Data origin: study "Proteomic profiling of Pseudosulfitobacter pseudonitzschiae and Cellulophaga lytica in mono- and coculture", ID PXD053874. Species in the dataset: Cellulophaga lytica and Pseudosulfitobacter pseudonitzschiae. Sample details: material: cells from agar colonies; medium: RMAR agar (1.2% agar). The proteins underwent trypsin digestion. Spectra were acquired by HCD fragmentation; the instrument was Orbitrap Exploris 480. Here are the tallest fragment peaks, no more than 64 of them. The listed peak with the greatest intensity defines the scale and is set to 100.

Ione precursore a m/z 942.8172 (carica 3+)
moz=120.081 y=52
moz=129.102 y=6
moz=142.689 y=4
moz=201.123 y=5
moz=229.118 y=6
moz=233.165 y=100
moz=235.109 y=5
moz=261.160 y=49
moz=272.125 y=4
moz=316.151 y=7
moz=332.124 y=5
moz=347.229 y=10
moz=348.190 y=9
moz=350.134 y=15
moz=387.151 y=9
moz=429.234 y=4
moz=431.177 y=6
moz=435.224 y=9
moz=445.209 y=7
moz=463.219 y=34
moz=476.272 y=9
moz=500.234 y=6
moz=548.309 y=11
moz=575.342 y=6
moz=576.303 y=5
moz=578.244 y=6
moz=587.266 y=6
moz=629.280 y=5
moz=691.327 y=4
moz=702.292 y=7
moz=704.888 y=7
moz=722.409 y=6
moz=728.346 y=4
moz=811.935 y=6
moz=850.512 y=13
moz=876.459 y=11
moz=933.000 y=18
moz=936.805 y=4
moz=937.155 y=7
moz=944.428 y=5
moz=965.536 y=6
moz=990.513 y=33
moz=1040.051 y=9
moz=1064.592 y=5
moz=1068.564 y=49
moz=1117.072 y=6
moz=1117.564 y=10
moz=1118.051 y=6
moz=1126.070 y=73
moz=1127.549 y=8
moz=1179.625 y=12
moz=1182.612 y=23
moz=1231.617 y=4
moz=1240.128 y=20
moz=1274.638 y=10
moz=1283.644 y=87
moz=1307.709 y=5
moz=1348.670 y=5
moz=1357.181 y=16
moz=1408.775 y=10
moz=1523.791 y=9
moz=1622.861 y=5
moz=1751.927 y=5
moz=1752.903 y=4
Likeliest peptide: IFSDIDGVDIEVDTKDVDKFVETVK (confidence 99%)
Precursor error: +2.7 ppm
Intensity explained: 92%
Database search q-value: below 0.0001
Observed mass: 2825.430 Da
Residues the ladder does not order: T23-K25
Peak labels: 233.165 a2, 1283.644 y23^2, 1126.070 y20^2, 120.081 immonium F, 261.160 b2, 1068.564 y19^2, 463.219 b4, 990.513 y17^2, 1182.612 y21^2, 1240.128 y22^2, 933.000 y16^2, 1357.181 y24^2, 350.134 int FSD, 850.512 y7, 1179.625 y10, 876.459 y15^2, 548.309 a5, 1408.775 y12, 347.229 y3, 1274.638 y23-H2O^2, 435.224 a4, 387.151 int DGVD, 476.272 y4, 1523.791 y13, 348.190 b3, 1040.051 y18^2, 704.888 y12^2, 445.209 b4-H2O, 316.151 int SDI, 575.342 y5, 1117.072 y20-H2O^2, 722.409 y6, 811.935 y14^2, 229.118 int DI, 965.536 y8, 1118.051 b20-NH3^2, 431.177 int SDID, 129.102 y1-H2O, 1064.592 y9, 944.428 b9-H2O, 201.123 int TV, 1307.709 y11, 332.124 int FSD-H2O, 235.109 int FS, 576.303 b5, 1622.861 y14, 1348.670 y24-NH3^2, 936.805 precursor-H2O^3, 272.125 int DGV, 691.327 b6, 429.234 int VETV